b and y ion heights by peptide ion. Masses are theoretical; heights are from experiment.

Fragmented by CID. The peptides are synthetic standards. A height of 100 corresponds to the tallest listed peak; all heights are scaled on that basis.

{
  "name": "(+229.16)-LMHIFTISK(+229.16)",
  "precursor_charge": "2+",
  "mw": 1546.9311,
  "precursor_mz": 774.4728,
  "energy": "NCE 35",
  "ms2": [[343.254, 46, "b(1)"], [376.276, 50, "y(1)"], [463.308, 49, "y(2)"], [469.300, 1, "y(6)^2+"], [474.295, 50, "b(2)"], [537.829, 6, "y(7)^2+"], [543.323, 17, "b(7)^2+"], [576.392, 24, "y(3)"], [586.839, 3, "b(8)^2+"], [603.349, 8, "y(8)^2+"], [611.354, 62, "b(3)"], [677.440, 51, "y(4)"], [724.438, 75, "b(4)"], [824.508, 100, "y(5)"], [871.506, 19, "b(5)"], [937.592, 44, "y(6)"], [972.554, 17, "b(6)"], [1074.651, 53, "y(7)"], [1085.638, 17, "b(7)"], [1172.670, 19, "b(8)"], [1205.691, 39, "y(8)"]]
}

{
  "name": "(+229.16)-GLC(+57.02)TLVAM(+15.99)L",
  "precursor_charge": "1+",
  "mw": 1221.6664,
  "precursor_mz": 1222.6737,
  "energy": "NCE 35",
  "ms2": [[400.276, 3, "b(2)"], [560.306, 7, "b(3)"], [661.354, 15, "b(4)"], [774.438, 53, "b(5)"], [873.507, 100, "b(6)"], [944.544, 77, "b(7)"], [1091.579, 39, "b(8)"]]
}

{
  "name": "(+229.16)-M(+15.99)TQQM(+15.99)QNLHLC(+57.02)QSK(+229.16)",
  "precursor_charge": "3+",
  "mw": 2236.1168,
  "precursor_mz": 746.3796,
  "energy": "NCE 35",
  "ms2": [[376.276, 20, "y(1)"], [377.206, 10, "b(1)"], [432.744, 7, "y(5)^2+"], [463.308, 27, "y(2)"], [478.253, 3, "b(2)"], [501.274, 40, "y(6)^2+"], [557.816, 10, "y(7)^2+"], [591.366, 30, "y(3)"], [606.312, 20, "b(3)"], [614.837, 13, "y(8)^2+"], [678.866, 13, "y(9)^2+"], [687.329, 100, "b(9)^2+"], [734.370, 23, "b(4)"], [751.397, 43, "y(4)"], [752.384, 27, "y(10)^2+"], [816.413, 7, "y(11)^2+"], [823.886, 23, "b(11)^2+"], [864.481, 87, "y(5)"], [881.406, 7, "b(5)"], [887.915, 13, "b(12)^2+"], [930.967, 7, "y(13)^2+"], [931.431, 13, "b(13)^2+"], [1001.540, 37, "y(6)"], [1009.464, 13, "b(6)"], [1114.624, 7, "y(7)"], [1123.507, 7, "b(7)"], [1236.591, 20, "b(8)"]]
}

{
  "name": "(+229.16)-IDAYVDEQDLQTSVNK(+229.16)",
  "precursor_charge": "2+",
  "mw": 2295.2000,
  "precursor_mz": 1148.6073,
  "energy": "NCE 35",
  "ms2": [[343.254, 4, "b(1)"], [376.276, 7, "y(1)"], [458.281, 45, "b(2)"], [490.319, 18, "y(2)"], [529.318, 19, "b(3)"], [589.387, 8, "y(3)"], [676.419, 18, "y(4)"], [692.382, 34, "b(4)"], [777.467, 24, "y(5)"], [791.450, 26, "b(5)"], [905.525, 19, "y(6)"], [906.477, 100, "b(6)"], [1018.609, 62, "y(7)"], [1035.520, 22, "b(7)"], [1133.636, 11, "y(8)"], [1163.578, 9, "b(8)"], [1261.695, 18, "y(9)"], [1278.605, 61, "b(9)"], [1390.738, 57, "y(10)"], [1391.689, 38, "b(10)"], [1505.765, 29, "y(11)"], [1519.748, 16, "b(11)"], [1604.833, 15, "y(12)"], [1620.795, 6, "b(12)"], [1707.828, 2, "b(13)"], [1767.896, 8, "y(13)"], [1806.896, 3, "b(14)"], [1838.933, 22, "y(14)"], [1920.939, 5, "b(15)"], [1953.960, 8, "y(15)"]]
}

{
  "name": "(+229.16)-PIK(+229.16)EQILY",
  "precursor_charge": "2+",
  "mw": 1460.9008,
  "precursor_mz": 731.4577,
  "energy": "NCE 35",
  "ms2": [[440.307, 2, "b(2)"], [463.807, 10, "b(4)^2+"], [527.837, 60, "b(5)^2+"], [584.379, 89, "b(6)^2+"], [640.921, 100, "b(7)^2+"], [797.565, 1, "b(3)"], [926.608, 2, "b(4)"], [1022.608, 4, "y(6)"], [1054.666, 2, "b(5)"], [1135.692, 1, "y(7)"], [1167.750, 2, "b(6)"]]
}

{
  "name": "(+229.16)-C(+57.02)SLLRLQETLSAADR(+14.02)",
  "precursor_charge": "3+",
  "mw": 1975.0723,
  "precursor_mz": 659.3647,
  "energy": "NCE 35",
  "ms2": [[189.135, 4, "y(1)"], [390.201, 3, "b(1)"], [430.255, 7, "b(5)^2+"], [438.725, 1, "y(8)^2+"], [446.236, 3, "y(4)"], [477.233, 3, "b(2)"], [486.797, 2, "b(6)^2+"], [502.754, 1, "y(9)^2+"], [533.268, 9, "y(5)"], [550.826, 5, "b(7)^2+"], [559.296, 2, "y(10)^2+"], [590.317, 10, "b(3)"], [615.347, 23, "b(8)^2+"], [637.347, 31, "y(11)^2+"], [646.352, 6, "y(6)"], [665.871, 4, "b(9)^2+"], [693.889, 2, "y(12)^2+"], [703.401, 6, "b(4)"], [722.413, 9, "b(10)^2+"], [747.400, 13, "y(7)"], [750.431, 8, "y(13)^2+"], [765.929, 11, "b(11)^2+"], [793.947, 8, "y(14)^2+"], [801.448, 20, "b(12)^2+"], [836.966, 11, "b(13)^2+"], [859.502, 4, "b(5)"], [876.442, 7, "y(8)"], [894.480, 100, "b(14)^2+"], [972.586, 2, "b(6)"], [1004.501, 3, "y(9)"], [1100.645, 1, "b(7)"], [1117.585, 3, "y(10)"]]
}

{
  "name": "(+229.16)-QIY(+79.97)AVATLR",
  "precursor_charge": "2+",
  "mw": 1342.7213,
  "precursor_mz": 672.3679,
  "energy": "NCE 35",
  "ms2": [[230.648, 34, "y(4)^2+"], [288.203, 19, "y(2)"], [315.700, 2, "y(6)^2+"], [358.229, 73, "b(1)"], [389.251, 64, "y(3)"], [460.288, 38, "y(4)"], [471.313, 31, "b(2)"], [493.757, 2, "y(8)^2+"], [559.356, 15, "y(5)"], [630.393, 15, "y(6)"], [714.343, 16, "b(3)"], [785.380, 48, "b(4)"], [873.423, 39, "y(7)"], [884.448, 84, "b(5)"], [955.485, 100, "b(6)"], [986.507, 89, "y(8)"], [1056.533, 9, "b(7)"], [1169.617, 23, "b(8)"]]
}

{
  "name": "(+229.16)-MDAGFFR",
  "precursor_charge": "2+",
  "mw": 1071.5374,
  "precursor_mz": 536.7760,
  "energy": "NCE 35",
  "ms2": [[175.119, 7, "y(1)"], [322.187, 2, "y(2)"], [361.211, 5, "b(1)"], [476.238, 95, "b(2)"], [526.277, 3, "y(4)"], [547.275, 3, "b(3)"], [597.314, 100, "y(5)"], [604.296, 11, "b(4)"], [712.341, 8, "y(6)"], [751.365, 34, "b(5)"], [898.433, 18, "b(6)"]]
}

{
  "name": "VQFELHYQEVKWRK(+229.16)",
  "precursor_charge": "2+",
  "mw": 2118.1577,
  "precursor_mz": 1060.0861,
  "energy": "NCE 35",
  "ms2": [[376.276, 28, "y(1)"], [459.229, 4, "b(7)^2+"], [504.245, 3, "b(4)"], [523.259, 18, "b(8)^2+"], [587.780, 13, "b(9)^2+"], [601.864, 2, "y(7)^2+"], [617.329, 4, "b(5)"], [637.314, 4, "b(10)^2+"], [683.396, 13, "y(8)^2+"], [701.362, 22, "b(11)^2+"], [718.456, 12, "y(3)"], [751.925, 6, "y(9)^2+"], [754.388, 3, "b(6)"], [794.401, 3, "b(12)^2+"], [808.467, 3, "y(10)^2+"], [846.551, 48, "y(4)"], [872.452, 40, "b(13)^2+"], [917.452, 8, "b(7)"], [945.620, 6, "y(5)"], [946.523, 13, "y(12)^2+"], [1010.552, 100, "y(13)^2+"], [1045.510, 9, "b(8)"], [1074.662, 3, "y(6)"], [1174.553, 5, "b(9)"], [1202.721, 3, "y(7)"], [1273.621, 27, "b(10)"], [1365.784, 2, "y(8)"], [1401.716, 2, "b(11)"], [1743.897, 8, "b(13)"], [1744.970, 5, "y(11)"]]
}

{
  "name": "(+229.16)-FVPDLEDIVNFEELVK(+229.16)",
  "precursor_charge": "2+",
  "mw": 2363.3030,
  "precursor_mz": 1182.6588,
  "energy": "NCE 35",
  "ms2": [[376.276, 34, "y(1)"], [377.239, 71, "b(1)"], [475.344, 17, "y(2)"], [476.307, 80, "b(2)"], [573.360, 10, "b(3)"], [588.428, 27, "y(3)"], [660.392, 2, "y(9)^2+"], [688.387, 80, "b(4)"], [717.471, 27, "y(4)"], [717.906, 7, "y(10)^2+"], [782.427, 12, "y(11)^2+"], [801.471, 12, "b(5)"], [846.513, 15, "y(5)"], [896.483, 41, "y(13)^2+"], [930.513, 27, "b(6)"], [945.009, 20, "y(14)^2+"], [993.582, 29, "y(6)"], [994.543, 20, "y(15)^2+"], [1045.540, 85, "b(7)"], [1107.625, 44, "y(7)"], [1158.624, 15, "b(8)"], [1206.693, 20, "y(8)"], [1257.693, 51, "b(9)"], [1319.777, 49, "y(9)"], [1371.736, 12, "b(10)"], [1434.804, 24, "y(10)"], [1518.804, 12, "b(11)"], [1563.847, 10, "y(11)"], [1647.847, 12, "b(12)"], [1676.931, 56, "y(12)"], [1776.889, 5, "b(13)"], [1889.010, 85, "y(14)"], [1889.973, 100, "b(14)"], [1988.079, 5, "y(15)"], [1989.042, 32, "b(15)"]]
}